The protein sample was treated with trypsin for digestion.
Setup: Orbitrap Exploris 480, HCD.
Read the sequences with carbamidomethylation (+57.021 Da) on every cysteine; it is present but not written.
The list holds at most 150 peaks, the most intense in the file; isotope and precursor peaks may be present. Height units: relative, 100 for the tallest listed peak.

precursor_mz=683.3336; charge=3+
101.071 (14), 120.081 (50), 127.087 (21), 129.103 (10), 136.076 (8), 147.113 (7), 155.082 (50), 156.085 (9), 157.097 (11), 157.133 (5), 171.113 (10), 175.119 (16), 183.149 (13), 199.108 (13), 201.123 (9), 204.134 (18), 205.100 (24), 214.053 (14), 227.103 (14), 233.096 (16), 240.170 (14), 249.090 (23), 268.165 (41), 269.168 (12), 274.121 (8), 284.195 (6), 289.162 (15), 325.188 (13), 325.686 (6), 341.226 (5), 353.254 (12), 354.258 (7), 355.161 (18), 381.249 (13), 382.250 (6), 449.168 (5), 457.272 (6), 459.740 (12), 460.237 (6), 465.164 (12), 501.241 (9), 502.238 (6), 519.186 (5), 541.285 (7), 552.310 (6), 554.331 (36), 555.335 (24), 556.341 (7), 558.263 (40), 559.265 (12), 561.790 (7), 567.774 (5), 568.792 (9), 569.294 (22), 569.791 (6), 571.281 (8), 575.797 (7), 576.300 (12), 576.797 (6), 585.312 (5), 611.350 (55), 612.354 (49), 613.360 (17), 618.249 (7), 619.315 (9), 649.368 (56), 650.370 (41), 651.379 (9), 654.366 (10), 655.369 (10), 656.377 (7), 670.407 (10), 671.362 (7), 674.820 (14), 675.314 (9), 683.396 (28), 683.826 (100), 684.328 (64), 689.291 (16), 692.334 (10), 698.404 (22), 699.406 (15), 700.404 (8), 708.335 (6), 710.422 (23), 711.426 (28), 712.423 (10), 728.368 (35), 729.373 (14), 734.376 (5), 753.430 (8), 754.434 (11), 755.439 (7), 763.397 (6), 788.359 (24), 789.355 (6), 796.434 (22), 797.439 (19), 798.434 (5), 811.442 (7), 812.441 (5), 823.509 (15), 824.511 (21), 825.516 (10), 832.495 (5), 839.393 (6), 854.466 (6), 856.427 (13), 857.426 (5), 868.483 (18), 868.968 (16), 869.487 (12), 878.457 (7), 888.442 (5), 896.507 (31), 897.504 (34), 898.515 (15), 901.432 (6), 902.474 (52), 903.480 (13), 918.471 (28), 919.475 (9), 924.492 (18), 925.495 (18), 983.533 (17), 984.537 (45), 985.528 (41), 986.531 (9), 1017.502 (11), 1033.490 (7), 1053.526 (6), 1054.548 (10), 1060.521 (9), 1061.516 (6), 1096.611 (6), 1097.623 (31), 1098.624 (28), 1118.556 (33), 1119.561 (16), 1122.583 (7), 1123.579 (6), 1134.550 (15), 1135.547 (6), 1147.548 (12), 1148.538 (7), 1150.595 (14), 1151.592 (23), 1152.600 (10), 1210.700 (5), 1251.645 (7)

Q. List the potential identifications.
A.
1. M(ox)GEGQVAVISGFQGLGPDNR 99%

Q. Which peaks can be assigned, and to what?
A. 175.119: y1, 289.162: y2, 501.241: y4, 558.263: y5, 728.368: y7, 856.427: y8, 1060.521: y10, 1147.548: y11, 519.186: b5, 618.249: b6, 689.291: b7, 788.359: b8, 839.393: y8-NH3, 101.071: immonium Q, 120.081: immonium F, 559.265: y5 M+1, 729.373: y7 M+1, 789.355: b8 M+1, 857.426: y8 M+1, 1061.516: y10 M+1
Likely interfering peptide: GPILCLVGPPGVGK (2+, m/z 682.39): 147.113: y1, 155.082: b2, 204.134: y2, 268.165: b3, 381.249: b4, 554.331: y6, 611.350: y7, 654.366: b6, 710.422: y8, 753.430: b7, 983.533: y10, 1096.611: y11